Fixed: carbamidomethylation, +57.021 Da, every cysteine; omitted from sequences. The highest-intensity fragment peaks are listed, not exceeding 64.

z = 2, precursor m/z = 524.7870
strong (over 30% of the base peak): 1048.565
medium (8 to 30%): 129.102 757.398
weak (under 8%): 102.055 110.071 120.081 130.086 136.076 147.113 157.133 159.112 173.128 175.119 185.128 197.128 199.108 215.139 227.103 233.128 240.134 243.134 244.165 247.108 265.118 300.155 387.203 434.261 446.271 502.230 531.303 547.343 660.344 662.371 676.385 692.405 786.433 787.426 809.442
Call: (-17.03)-QKFDLSTVK (99%)
Modifications: cyclisation to pyroglutamate on the N-terminus | Calculated mass: 1047.5601 Da | Precursor error: -0.6 ppm | Bonds covered: 5 of 8 | Observed mass: 1047.559 Da
Identified fragments:
imm F: 120.081
y1-18: 129.102
y1-17: 130.086
y1: 147.113
b2: 240.134
b3: 387.203
y4: 434.261
b4: 502.230
y5: 547.343
y6: 662.371
y7: 809.442
prec: 1048.565

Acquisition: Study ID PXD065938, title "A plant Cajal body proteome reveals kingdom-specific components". The sample derives from Nicotiana benthamiana. Recorded for this sample: material: leaf nuclear fractions and isolated Cajal bodies; extract: fluorescence-activated sorted nuclei and particles, crosslink reversed; method: label-free, Orbitrap Exploris 480, top20 HCD; pooled peak list. Digestion enzyme: trypsin. The peak lists were processed by MaxQuant, which moves fragments of known charge to their 1+ m/z.